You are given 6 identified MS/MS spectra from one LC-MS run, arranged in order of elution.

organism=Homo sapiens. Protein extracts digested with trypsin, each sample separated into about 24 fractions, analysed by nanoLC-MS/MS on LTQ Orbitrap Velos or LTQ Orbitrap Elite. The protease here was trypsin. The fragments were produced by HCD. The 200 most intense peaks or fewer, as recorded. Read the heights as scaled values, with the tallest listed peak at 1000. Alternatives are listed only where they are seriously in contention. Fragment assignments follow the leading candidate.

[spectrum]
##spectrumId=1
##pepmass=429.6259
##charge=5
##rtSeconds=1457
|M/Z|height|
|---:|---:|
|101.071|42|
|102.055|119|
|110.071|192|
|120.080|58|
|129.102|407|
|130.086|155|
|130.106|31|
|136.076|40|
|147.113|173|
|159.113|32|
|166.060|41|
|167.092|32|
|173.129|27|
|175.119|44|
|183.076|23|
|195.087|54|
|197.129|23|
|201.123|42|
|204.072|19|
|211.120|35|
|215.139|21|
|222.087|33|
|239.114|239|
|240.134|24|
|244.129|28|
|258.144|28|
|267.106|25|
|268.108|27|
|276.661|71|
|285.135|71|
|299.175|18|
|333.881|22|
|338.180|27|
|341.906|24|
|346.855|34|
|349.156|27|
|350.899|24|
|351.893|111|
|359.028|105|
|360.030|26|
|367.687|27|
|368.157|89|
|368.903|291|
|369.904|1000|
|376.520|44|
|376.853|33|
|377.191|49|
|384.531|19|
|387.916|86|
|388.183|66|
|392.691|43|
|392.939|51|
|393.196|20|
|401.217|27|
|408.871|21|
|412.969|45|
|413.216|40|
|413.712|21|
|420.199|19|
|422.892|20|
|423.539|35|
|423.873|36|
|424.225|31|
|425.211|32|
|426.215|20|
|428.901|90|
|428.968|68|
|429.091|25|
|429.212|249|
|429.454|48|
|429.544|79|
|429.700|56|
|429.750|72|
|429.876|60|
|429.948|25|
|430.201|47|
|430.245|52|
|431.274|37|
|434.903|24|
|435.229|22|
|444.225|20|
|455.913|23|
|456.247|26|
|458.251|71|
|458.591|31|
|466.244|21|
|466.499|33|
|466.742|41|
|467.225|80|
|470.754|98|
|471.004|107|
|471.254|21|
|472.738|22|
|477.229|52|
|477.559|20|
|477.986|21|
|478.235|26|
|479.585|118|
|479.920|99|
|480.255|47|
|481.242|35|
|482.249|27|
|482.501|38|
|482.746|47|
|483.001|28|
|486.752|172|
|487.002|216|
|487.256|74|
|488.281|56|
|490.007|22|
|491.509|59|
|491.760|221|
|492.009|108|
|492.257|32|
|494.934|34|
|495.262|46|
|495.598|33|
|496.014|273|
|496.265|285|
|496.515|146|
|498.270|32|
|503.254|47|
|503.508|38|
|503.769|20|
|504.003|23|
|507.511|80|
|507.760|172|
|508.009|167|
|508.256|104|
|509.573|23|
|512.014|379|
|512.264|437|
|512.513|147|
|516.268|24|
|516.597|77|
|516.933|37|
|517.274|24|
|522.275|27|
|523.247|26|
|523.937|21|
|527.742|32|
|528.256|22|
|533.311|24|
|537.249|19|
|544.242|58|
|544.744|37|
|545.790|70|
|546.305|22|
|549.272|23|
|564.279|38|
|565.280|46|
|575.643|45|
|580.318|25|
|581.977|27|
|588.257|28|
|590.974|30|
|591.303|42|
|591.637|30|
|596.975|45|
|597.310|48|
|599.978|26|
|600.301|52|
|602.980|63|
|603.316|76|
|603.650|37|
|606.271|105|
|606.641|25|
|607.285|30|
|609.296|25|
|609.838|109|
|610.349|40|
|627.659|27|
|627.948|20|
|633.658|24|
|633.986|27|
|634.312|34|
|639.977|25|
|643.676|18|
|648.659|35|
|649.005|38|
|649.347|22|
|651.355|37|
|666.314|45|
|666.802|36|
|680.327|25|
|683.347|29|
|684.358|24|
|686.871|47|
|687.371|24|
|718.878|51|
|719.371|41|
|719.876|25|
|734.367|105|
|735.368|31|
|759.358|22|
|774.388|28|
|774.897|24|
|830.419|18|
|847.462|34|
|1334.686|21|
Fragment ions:
- y1, 147.113
- y4, 477.229
- y5, 606.271
- y6, 734.367
- y6^2+, 367.687
- y7^2+, 424.225
- y8^2+, 488.281
- y9^2+, 545.790
- y10^2+, 609.838
- y12^2+, 718.878
- y12^3+, 479.585
- y13^3+, 522.275
- y15^3+, 602.980
- b2, 201.123
- b3, 338.180
- b4, 467.225
- y1-H2O, 129.102
- y1-NH3, 130.086
- y2-H2O, 258.144
- y5-H2O, 588.257
- y7-NH3, 830.419
- y12-CH4SO^2+, 686.871
- y13-NH3^2+, 774.388
- a2, 173.129
- Q immonium, 101.071
- E immonium, 102.055
- H immonium, 110.071
- y1-H2O isotope, 130.106
- y4 isotope, 478.235
- y12^3+ isotope, 479.920
- y12^3+ 2nd isotope, 480.255
- y15^3+ isotope, 603.316
- y15^3+ 2nd isotope, 603.650
- y12-CH4SO^2+ isotope, 687.371
- y6 isotope, 735.368
- y13-NH3^2+ isotope, 774.897
Ranked matches:
#1 VTHELQAM[Oxidation]KDKIKENSEK [0.99]
Precursor error: -0.6 ppm | Cleavages seen: 13 of 17 | Protein's organism: Homo sapiens | Precursor neutral mass: 2143.093 Da

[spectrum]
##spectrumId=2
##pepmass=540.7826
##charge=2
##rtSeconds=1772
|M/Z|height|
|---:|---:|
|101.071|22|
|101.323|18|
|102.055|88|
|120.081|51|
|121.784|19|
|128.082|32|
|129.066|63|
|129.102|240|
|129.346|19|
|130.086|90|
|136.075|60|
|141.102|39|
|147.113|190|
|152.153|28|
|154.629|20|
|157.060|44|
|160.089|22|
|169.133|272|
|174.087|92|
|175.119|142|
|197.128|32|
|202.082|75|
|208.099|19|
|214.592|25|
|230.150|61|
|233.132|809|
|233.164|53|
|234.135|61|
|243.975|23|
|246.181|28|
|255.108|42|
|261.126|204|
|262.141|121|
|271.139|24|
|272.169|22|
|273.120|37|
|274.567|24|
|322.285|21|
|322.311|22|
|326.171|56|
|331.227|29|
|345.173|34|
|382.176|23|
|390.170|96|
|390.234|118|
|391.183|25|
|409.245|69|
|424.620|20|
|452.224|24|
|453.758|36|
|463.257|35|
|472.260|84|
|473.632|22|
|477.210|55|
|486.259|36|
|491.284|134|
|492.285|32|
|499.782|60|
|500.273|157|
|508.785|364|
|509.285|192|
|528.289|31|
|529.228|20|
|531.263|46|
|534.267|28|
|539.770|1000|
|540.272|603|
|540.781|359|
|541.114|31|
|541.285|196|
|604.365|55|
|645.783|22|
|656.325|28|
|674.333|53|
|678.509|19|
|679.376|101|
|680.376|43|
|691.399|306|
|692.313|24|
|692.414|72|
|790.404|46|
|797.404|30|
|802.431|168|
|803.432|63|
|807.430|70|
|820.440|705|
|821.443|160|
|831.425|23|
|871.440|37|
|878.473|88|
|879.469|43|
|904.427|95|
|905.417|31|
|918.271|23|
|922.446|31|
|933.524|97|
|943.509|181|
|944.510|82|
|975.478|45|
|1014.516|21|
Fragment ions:
- y1, 147.113
- y2, 262.141
- y3, 390.234
- y4, 491.284
- y5, 604.365
- y6, 691.399
- y7, 820.440
- y8, 933.524
- b2, 261.126
- b3, 390.170
- y1-H2O, 129.102
- y1-NH3, 130.086
- y7-H2O, 802.431
- b2-CH4SO, 197.128
- b3-CH4SO, 326.171
- a2, 233.132
- prec-CH4SO^2+, 508.785
- prec^2+, 540.781
- TK internal, 230.150
- E immonium, 102.055
- a2 isotope, 234.135
- y4 isotope, 492.285
- prec-CH4SO^2+ isotope, 509.285
- prec^2+ isotope, 541.285
- y7-H2O isotope, 803.432
- y7 isotope, 821.443
Ranked matches:
#1 M[Oxidation]IESLTKDK [0.99]
Precursor error: -2.4 ppm | Cleavages seen: 8 of 8 | Protein's organism: Homo sapiens | Precursor neutral mass: 1079.551 Da

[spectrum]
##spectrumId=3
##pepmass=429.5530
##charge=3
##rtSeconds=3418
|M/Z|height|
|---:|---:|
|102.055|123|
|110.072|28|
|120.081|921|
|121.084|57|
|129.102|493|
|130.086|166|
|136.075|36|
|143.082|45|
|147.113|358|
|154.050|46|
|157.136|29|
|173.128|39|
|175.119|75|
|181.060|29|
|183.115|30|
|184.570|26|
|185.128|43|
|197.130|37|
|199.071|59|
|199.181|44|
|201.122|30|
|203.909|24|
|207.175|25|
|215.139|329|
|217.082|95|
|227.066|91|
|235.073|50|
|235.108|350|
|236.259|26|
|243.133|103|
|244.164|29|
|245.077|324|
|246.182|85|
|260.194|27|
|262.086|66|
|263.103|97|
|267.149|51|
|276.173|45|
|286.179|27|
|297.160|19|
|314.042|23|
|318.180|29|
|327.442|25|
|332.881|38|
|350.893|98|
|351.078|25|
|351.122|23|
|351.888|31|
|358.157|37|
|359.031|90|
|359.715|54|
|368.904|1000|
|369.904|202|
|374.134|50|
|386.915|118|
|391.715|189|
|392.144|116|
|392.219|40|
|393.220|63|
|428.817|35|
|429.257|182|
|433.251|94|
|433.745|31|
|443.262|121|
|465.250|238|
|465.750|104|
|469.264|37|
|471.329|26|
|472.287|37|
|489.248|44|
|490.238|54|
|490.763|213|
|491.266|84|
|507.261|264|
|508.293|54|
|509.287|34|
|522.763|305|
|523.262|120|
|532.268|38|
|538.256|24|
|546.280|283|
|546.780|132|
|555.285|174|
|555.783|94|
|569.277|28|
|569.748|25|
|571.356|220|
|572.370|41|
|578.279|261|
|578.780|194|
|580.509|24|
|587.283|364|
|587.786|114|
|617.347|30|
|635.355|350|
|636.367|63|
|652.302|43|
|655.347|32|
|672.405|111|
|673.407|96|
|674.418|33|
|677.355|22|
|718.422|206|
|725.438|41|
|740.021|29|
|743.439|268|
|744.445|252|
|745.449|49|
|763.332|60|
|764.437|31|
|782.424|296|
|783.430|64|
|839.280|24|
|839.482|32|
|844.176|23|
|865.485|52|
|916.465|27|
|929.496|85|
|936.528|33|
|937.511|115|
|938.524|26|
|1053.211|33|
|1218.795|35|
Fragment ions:
- y1, 147.113
- y2, 246.182
- y3, 393.220
- y4, 507.261
- y5, 635.355
- y5^2+, 318.180
- y6, 782.424
- y6^2+, 391.715
- y7, 929.496
- y7^2+, 465.250
- y8^2+, 522.763
- y9^2+, 587.283
- b2, 243.133
- b3, 358.157
- b5, 652.302
- y1-H2O, 129.102
- y1-NH3, 130.086
- y4-CH4SO, 443.262
- y4-H2O, 489.248
- y4-NH3, 490.238
- y5-CH4SO, 571.356
- y5-CH4SO^2+, 286.179
- y6-CH4SO, 718.422
- y6-CH4SO^2+, 359.715
- y7-CH4SO^2+, 433.251
- y8-CH4SO^2+, 490.763
- y9-CH4SO^2+, 555.285
- y9-H2O^2+, 578.279
- a2, 215.139
- EDF-H2O internal, 374.134
- EDF internal, 392.144
- E immonium, 102.055
- F immonium, 120.081
- F immonium isotope, 121.084
- y6^2+ isotope, 392.219
- y7^2+ isotope, 465.750
- y8-CH4SO^2+ isotope, 491.266
- y8^2+ isotope, 523.262
- y9-CH4SO^2+ isotope, 555.783
- y9-H2O^2+ isotope, 578.780
- y9^2+ isotope, 587.786
- y6 isotope, 783.430
Ranked matches:
#1 LEDFFKNM[Oxidation]VK [0.99]
Precursor error: -0.4 ppm | Cleavages seen: 9 of 9 | Protein's organism: Homo sapiens | Precursor neutral mass: 1285.637 Da

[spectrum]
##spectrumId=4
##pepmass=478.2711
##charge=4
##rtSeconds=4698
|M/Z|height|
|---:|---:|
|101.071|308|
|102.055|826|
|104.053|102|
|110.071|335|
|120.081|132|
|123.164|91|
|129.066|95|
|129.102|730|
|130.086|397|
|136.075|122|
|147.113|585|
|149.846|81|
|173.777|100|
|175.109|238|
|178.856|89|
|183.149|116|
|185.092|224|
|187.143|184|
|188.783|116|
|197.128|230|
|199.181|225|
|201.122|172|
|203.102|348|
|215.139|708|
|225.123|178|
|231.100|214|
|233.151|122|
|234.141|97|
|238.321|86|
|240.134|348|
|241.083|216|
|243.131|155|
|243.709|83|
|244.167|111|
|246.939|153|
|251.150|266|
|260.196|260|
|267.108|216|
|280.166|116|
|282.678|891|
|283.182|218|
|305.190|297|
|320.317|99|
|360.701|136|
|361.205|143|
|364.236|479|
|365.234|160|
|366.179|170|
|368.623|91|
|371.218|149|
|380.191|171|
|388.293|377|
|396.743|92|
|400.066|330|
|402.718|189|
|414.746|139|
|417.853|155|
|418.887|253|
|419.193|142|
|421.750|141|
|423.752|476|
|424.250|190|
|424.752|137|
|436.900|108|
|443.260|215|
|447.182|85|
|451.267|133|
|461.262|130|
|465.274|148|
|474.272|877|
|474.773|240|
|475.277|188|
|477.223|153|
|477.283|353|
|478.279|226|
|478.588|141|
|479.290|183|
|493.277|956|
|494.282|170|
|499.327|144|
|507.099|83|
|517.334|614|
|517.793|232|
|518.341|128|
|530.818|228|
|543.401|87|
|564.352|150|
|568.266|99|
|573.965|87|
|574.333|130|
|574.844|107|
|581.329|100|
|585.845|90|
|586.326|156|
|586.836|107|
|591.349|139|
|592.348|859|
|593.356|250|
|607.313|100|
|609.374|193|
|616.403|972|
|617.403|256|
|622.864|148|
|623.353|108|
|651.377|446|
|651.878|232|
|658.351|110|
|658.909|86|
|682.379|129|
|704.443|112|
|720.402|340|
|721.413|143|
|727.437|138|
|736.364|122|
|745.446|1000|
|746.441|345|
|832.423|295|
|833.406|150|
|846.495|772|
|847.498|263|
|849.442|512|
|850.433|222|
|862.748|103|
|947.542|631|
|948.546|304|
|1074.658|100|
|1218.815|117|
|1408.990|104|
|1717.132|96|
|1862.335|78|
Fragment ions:
- y1, 147.113
- y2, 260.196
- y3, 388.293
- y4, 517.334
- y5, 616.403
- y6, 745.446
- y7, 846.495
- y7^2+, 423.752
- y8, 947.542
- y8^2+, 474.272
- y9^2+, 530.818
- b3, 364.236
- b4, 493.277
- b5, 592.348
- b6, 720.402
- b6^2+, 360.701
- b7, 849.442
- y1-H2O, 129.102
- y1-NH3, 130.086
- y4-H2O, 499.327
- y6-H2O, 727.437
- y7-H2O^2+, 414.746
- y8-H2O^2+, 465.274
- y10-H2O^2+, 586.326
- b5-H2O, 574.333
- b7-NH3, 832.423
- a2, 199.181
- a5, 564.352
- TT-CO internal, 175.109
- TT-H2O internal, 185.092
- LT-CO internal, 187.143
- LT-H2O internal, 197.128
- TT internal, 203.102
- LT internal, 215.139
- TE internal, 231.100
- LH internal, 251.150
- HE internal, 267.108
- HEV internal, 366.179
- LHE internal, 380.191
- Q immonium, 101.071
- E immonium, 102.055
- H immonium, 110.071
- b6^2+ isotope, 361.205
- y7^2+ isotope, 424.250
- y7^2+ 2nd isotope, 424.752
- y8^2+ isotope, 474.773
- y8^2+ 2nd isotope, 475.277
- b4 isotope, 494.282
- y4 isotope, 518.341
- b5 isotope, 593.356
- y5 isotope, 617.403
- y7 isotope, 847.498
- y8 isotope, 948.546
Ranked matches:
#1 LLHEVQELTTEVEKIK isolated at M+1 [0.90]
Cleavages seen: 13 of 15 | Protein's organism: Homo sapiens | Precursor neutral mass: 1909.055 Da (M+1 peak)

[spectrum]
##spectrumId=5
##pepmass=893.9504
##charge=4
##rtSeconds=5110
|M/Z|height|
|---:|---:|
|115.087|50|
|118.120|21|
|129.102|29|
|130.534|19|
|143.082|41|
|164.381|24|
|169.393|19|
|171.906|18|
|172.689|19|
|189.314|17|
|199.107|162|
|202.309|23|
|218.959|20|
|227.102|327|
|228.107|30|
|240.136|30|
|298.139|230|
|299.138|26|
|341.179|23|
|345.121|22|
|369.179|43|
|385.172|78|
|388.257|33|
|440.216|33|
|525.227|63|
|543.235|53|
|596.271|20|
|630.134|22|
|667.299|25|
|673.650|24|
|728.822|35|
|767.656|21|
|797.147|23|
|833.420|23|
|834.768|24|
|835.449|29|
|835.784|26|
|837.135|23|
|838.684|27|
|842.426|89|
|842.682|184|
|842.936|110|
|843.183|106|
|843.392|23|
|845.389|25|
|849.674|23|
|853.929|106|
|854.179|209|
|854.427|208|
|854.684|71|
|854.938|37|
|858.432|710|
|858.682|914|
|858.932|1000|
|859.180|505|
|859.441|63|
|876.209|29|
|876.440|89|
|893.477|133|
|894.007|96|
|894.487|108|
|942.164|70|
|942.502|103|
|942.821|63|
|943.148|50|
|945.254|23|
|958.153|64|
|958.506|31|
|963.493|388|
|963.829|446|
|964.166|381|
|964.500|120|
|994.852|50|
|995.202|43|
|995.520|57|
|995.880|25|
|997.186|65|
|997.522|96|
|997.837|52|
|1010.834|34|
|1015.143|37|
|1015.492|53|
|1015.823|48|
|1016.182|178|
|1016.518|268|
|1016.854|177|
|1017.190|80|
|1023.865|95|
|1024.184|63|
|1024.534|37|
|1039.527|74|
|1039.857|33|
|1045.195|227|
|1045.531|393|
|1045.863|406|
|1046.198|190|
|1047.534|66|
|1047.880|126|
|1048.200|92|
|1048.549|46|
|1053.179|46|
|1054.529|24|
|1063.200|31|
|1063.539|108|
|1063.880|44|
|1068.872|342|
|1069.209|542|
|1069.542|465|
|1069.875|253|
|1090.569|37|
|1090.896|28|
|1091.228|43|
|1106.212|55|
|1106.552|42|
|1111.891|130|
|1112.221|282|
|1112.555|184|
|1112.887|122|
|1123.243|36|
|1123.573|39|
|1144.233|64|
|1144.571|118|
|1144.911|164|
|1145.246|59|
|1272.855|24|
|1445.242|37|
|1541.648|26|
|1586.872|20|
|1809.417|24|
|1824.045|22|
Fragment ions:
- y3, 388.257
- y21^3+, 834.768
- y25^3+, 963.493
- y26^3+, 997.186
- y27^3+, 1016.182
- y28^3+, 1045.195
- y29^3+, 1068.872
- y30^3+, 1111.891
- y31^3+, 1144.233
- y31^4+, 858.432
- b2, 143.082
- b3, 240.136
- b4, 369.179
- b5, 440.216
- y1-H2O, 129.102
- b8-H2O, 667.299
- a2, 115.087
- a4, 341.179
- APE internal, 298.139
- PEAS internal, 385.172
- y31^4+ isotope, 858.682
- y31^4+ 2nd isotope, 858.932
- y31^4+ 3rd isotope, 859.180
- y25^3+ isotope, 963.829
- y25^3+ 2nd isotope, 964.166
- y25^3+ 3rd isotope, 964.500
- y26^3+ isotope, 997.522
- y27^3+ isotope, 1016.518
- y27^3+ 2nd isotope, 1016.854
- y27^3+ 3rd isotope, 1017.190
- y28^3+ isotope, 1045.531
- y28^3+ 2nd isotope, 1045.863
- y28^3+ 3rd isotope, 1046.198
- y29^3+ isotope, 1069.209
- y29^3+ 2nd isotope, 1069.542
- y29^3+ 3rd isotope, 1069.875
- y30^3+ isotope, 1112.221
- y30^3+ 2nd isotope, 1112.555
- y30^3+ 3rd isotope, 1112.887
- y31^3+ isotope, 1144.571
- y31^3+ 2nd isotope, 1144.911
- y31^3+ 3rd isotope, 1145.246
Ranked matches:
#1 AAPEASGTPSSDAVSRLEEEM[Oxidation]RKLQATVQELQK [0.90]
Precursor error: -1.8 ppm | Cleavages seen: 9 of 32 | Protein's organism: Homo sapiens | Precursor neutral mass: 3571.772 Da

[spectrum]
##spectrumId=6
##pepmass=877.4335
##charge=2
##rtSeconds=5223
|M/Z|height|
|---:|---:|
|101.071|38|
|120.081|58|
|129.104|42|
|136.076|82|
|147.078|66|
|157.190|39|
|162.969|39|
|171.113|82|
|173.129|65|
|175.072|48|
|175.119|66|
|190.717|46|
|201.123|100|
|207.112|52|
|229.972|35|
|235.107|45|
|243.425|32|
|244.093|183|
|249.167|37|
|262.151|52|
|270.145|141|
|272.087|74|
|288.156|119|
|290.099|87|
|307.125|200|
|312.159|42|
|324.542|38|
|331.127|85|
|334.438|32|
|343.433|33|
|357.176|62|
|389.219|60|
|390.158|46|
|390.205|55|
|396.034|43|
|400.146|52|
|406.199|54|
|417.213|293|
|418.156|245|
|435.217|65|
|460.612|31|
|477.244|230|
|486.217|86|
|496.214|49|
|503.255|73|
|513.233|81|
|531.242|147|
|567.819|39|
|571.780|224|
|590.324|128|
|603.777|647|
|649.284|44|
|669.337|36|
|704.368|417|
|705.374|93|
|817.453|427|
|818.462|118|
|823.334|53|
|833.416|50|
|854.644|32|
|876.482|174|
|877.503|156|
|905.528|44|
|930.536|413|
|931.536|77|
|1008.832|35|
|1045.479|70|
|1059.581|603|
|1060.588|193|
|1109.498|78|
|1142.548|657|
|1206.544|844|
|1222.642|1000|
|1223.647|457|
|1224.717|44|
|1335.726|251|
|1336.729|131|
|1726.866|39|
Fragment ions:
- y1, 175.119
- y2, 262.151
- y3, 390.205
- y4, 477.244
- y5, 590.324
- y6, 704.368
- y7, 817.453
- y8, 930.536
- y9, 1059.581
- y10, 1222.642
- y11, 1335.726
- y14^2+, 833.416
- b2, 175.072
- b3, 290.099
- b4, 418.156
- b5, 531.242
- b3-H2O, 272.087
- b4-H2O, 400.146
- b5-H2O, 513.233
- a2, 147.078
- IS-CO internal, 173.129
- IS internal, 201.123
- DQ internal, 244.093
- SDQ internal, 331.127
- DQL internal, 357.176
- LYE internal, 406.199
- Q immonium, 101.071
- Y immonium, 136.076
- y6 isotope, 705.374
- y7 isotope, 818.462
- y8 isotope, 931.536
- y9 isotope, 1060.588
- y10 isotope, 1223.647
- y11 isotope, 1336.729
Ranked matches:
#1 SSDQLYELLNISQSR isolated at M+1 [0.90]
Cleavages seen: 14 of 14 | Protein's organism: Homo sapiens | Precursor neutral mass: 1752.852 Da (M+1 peak)